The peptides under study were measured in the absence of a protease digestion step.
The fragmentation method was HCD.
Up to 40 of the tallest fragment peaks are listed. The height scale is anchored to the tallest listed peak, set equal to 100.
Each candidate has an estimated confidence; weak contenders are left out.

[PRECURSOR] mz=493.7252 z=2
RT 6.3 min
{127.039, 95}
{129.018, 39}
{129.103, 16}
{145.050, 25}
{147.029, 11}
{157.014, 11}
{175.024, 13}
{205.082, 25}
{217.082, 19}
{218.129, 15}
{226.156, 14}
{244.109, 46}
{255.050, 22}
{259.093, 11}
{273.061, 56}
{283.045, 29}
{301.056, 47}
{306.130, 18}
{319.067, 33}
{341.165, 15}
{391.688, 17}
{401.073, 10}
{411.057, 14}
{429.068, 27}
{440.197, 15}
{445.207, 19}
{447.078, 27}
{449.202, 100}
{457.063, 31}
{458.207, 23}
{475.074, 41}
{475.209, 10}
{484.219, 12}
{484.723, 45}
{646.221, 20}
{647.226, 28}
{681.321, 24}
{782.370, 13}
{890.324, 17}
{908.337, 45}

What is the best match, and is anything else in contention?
{"PKDGPGETDA": "firm, 99%"}

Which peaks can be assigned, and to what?
b9^2 at 449.20, p-H2O^2 at 484.72, y2 at 205.08, b7 at 681.32, y3 at 306.13, b8^2 at 391.69, b7^2 at 341.17, b9-H2O^2 at 440.20, b2 at 226.16, b8 at 782.37

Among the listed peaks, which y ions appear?
y2 and y3.

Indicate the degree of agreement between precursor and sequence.
We calculate m/z 493.7249, so the error is +0.6 ppm.

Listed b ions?
b2, b7, b8 and b9.

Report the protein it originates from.
Glutaminase kidney isoform, mitochondrial (GLS, O94925), residues 105 to 114.